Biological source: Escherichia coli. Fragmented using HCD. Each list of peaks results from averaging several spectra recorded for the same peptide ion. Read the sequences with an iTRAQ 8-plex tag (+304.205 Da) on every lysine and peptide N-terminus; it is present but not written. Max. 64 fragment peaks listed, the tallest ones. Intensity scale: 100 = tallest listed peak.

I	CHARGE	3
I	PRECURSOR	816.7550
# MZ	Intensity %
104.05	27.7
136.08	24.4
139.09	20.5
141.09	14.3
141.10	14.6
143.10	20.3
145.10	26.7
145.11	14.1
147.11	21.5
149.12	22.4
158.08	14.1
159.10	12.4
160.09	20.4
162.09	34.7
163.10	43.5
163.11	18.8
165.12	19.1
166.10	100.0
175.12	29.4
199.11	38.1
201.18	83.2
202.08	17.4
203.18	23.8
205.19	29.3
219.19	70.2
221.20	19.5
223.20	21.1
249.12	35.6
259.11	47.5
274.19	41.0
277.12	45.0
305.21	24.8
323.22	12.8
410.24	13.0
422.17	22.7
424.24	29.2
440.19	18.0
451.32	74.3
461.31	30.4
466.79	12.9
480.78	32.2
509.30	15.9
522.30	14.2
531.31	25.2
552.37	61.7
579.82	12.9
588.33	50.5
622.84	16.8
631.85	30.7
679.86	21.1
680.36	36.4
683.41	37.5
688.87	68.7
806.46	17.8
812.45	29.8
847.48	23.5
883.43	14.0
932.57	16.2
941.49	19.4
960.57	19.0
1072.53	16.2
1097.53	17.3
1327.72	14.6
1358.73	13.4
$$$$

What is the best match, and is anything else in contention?
1. RPTGMLTNSNMEEMTK [secure]

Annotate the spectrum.
ion	m/z
imm. M	104.05
whole tag	305.21
b5++	424.24
y1	451.32
b1	461.31
b6++	480.78
b7-H2O++	522.30
b7++	531.31
y2	552.37
b8-NH3++	579.82
b8++	588.33
b9-H2O++	622.84
b9++	631.85
b10-H2O++	679.86
b10-NH3++	680.36
y3	683.41
b10++	688.87
y4	812.45
b5	847.48
b13++	883.43
a6	932.57
y5	941.49
b6	960.57
y6	1072.53
b10-H2O	1358.73

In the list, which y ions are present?
y1, y2, y3, y4, y5 and y6.

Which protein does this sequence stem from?
Replicative helicase loader DnaC (dnaC, P0AEF0), residues 196 to 211.

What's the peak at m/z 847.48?
m/z 847.48 is assigned as b5, that is, the first 5 residues (RPTGM), charge 1+.